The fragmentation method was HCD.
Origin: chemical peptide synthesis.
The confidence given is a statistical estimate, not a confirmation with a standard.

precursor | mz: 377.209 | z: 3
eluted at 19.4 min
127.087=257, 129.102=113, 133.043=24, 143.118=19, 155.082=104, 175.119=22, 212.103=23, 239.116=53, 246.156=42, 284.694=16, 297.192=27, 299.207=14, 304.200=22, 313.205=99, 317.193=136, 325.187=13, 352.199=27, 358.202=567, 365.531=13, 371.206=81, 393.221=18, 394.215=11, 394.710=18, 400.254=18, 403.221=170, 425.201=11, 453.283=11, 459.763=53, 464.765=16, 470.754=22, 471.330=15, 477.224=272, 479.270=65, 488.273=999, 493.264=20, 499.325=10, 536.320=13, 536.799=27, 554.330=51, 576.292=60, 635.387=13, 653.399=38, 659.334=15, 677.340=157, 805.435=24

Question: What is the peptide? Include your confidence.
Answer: GPGLKTVC[Carbamidomethyl]AAR
How sure: very high

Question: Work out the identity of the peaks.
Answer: y1 175.119, y2 246.156, y3 317.193, y4 477.224, y4++ 239.116, y5 576.292, y6 677.340, y7 805.435, y7++ 403.221, y8++ 459.763, y9++ 488.273, y10++ 536.799, y10+++ 358.202, b2 155.082, b3 212.103, b4 325.187, b5 453.283, b6 554.330, b7 653.399, y6-H2O 659.334, y7-H2O++ 394.215, y7-NH3++ 394.710, y9-H2O++ 479.270, b6-H2O 536.320, b7-H2O 635.387, a2 127.087, a4 297.192, precursor-H2O+++ 371.206, internal-GLK 299.207, internal-GLKT 400.254, imm. C(cam) 133.043